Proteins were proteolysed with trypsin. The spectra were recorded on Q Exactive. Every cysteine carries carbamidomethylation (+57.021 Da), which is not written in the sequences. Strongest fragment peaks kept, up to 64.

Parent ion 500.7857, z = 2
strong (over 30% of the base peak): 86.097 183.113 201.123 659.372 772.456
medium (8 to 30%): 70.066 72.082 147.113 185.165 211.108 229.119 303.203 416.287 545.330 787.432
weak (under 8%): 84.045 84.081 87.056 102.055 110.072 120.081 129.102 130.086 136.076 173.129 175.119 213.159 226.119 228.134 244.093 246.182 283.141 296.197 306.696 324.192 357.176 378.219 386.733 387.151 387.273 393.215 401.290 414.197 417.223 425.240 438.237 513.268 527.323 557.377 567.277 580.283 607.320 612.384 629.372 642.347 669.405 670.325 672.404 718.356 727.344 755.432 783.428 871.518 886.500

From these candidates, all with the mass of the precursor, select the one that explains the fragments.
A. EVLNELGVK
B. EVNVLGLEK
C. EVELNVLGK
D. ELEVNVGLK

A, EVLNELGVK.

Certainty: 0.99
Peak identities: 72.08 [Imm-V] | 84.05 [Imm-E-H2O] | 84.08 [Imm-K-NH3] | 86.10 [Imm-L/I] | 87.06 [Imm-N] | 102.06 [a(1)] | 129.10 [y(1)-H2O] | 130.09 [y(1)-NH3] | 147.11 [y(1)] | 185.17 [internal-VL-CO] | 201.12 [a(2)] | 211.11 [b(2)-H2O] | 213.16 [internal-VL] | 228.13 [internal-LN] | 229.12 [b(2)] | 244.09 [internal-NE] | 246.18 [y(2)] | 303.20 [y(3)] | 324.19 [b(3)-H2O] | 357.18 [internal-LNE] | 378.22 [y(7)-NH3++] | 386.73 [y(7)++] | 414.20 [internal-NELG] | 416.29 [y(4)] | 438.24 [b(4)-H2O] | 527.32 [y(5)-H2O] | 545.33 [y(5)] | 567.28 [b(5)-H2O] | 642.35 [y(6)-NH3] | 659.37 [y(6)] | 755.43 [y(7)-NH3] | 772.46 [y(7)] | 871.52 [y(8)]